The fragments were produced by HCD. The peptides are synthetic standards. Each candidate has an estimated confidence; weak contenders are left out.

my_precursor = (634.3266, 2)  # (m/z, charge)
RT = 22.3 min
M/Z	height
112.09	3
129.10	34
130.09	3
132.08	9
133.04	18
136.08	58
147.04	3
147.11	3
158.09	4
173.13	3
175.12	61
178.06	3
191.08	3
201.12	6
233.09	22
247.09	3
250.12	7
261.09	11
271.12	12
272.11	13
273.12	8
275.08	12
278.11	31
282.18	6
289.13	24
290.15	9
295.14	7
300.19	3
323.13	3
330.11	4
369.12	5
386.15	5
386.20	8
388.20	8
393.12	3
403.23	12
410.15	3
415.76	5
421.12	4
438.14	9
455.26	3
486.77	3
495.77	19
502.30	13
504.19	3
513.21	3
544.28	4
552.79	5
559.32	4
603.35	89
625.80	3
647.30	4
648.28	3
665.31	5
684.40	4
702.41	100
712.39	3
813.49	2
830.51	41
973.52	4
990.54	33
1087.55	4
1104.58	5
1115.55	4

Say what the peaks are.
y1: 175.12
y2: 290.15
y3: 403.23
y4: 502.30
y5: 603.35
y6: 702.41
y7: 830.51
y7^2: 415.76
y8: 990.54
y8^2: 495.77
y9: 1104.58
y9^2: 552.79
b2: 278.11
b3: 438.14
b5: 665.31
y1-17: 158.09
y2-17: 273.12
y3-17: 386.20
y6-18: 684.40
y8-17: 973.52
y8-18^2: 486.77
y9-17: 1087.55
y9-17^2: 544.28
b2-17: 261.09
b3-17: 421.12
b5-18: 647.30
b5-17: 648.28
a2: 250.12
a3: 410.15
internal VT-28: 173.13
internal VT: 201.12
internal NC(+57.02)-28: 247.09
internal NC(+57.02): 275.08
internal VTV-18: 282.18
internal C(+57.02)K: 289.13
internal VTV: 300.19
internal C(+57.02)KV: 388.20
imm R-17: 112.09
imm C(cam): 133.04
imm Y: 136.08

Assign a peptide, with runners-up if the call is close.
YNC(+57.02)KVTVIDR
Certainty: confident
Not ruled out: none

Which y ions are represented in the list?
y1, y2, y3, y4, y5, y6, y7, y8 and y9.

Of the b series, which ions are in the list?
b2, b3 and b5.

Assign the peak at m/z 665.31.
The m/z 665.31 peak is b5, meaning the first 5 residues (YNCKV), charge 1+.

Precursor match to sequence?
Error in ppm: -0.3 (calculated m/z 634.3268).